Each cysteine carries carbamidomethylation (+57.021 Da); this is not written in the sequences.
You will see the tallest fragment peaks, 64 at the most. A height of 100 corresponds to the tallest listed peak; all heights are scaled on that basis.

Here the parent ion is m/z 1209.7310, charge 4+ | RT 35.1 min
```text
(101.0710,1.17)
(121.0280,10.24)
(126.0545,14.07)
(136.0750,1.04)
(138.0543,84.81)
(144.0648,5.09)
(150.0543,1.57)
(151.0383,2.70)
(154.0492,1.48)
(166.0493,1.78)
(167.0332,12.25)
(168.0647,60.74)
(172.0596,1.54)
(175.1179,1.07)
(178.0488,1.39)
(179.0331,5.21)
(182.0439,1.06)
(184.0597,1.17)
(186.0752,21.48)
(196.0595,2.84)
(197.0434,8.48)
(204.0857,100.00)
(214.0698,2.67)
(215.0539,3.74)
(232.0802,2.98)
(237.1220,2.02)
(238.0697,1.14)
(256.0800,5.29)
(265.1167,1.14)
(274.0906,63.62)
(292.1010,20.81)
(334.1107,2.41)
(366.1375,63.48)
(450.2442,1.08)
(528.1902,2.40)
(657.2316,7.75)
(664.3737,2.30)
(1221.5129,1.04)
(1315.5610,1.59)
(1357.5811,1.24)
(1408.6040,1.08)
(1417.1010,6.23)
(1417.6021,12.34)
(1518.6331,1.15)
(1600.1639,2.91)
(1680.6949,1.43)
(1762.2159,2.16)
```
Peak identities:
y1 175.1179
y3 450.2442
y5 664.3737
b2 265.1167
a2 237.1220
HexNAc fragment 138.0543
HexNAc fragment 144.0648
HexNAc-2H2O 168.0647
HexNAc-H2O 186.0752
HexNAc 204.0857
NeuAc-H2O 274.0906
NeuAc 292.1010
HexHexNAc 366.1375
Hex2HexNAc 528.1902
HexHexNAcNeuAc 657.2316
Y0^2 1315.5610
Y1^2 1417.1010
Y2^2 1518.6331
Y4^2 1680.6949
immonium Q 101.0710
immonium Y 136.0750
Y1^2 M+1 1417.6021
Matches:
1. TYQASYFYCDAN[Glycan:HexNAc4Hex5NeuAc2]HTEDTIQFR at M+1 - 90%
PTMs: an N-glycan of composition HexNAc4Hex5NeuAc2 on N12
Formula: C200H296N36O100S
Monoisotopic mass: 4833.8904 Da
Explained intensity: 83%
Bond coverage: 4 of 20
Protein: Lipocalin/cytosolic fatty-acid binding domain-containing protein (LOC100050100, A0A9L0RPN5)
Protein positions: 61-81
Neutral mass: 4834.895 Da (M+1 peak)
Residues the ladder does not order: T1-Y2, Q3-D16, T17-I18, Q19-F20

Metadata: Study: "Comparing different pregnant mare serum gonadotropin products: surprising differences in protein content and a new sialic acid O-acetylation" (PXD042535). Taxonomy: Equus caballus. Conditions of this sample: material: pregnant mare serum gonadotropin product; product: company B. The peptides result from digestion with trypsin. Measured on Q Exactive.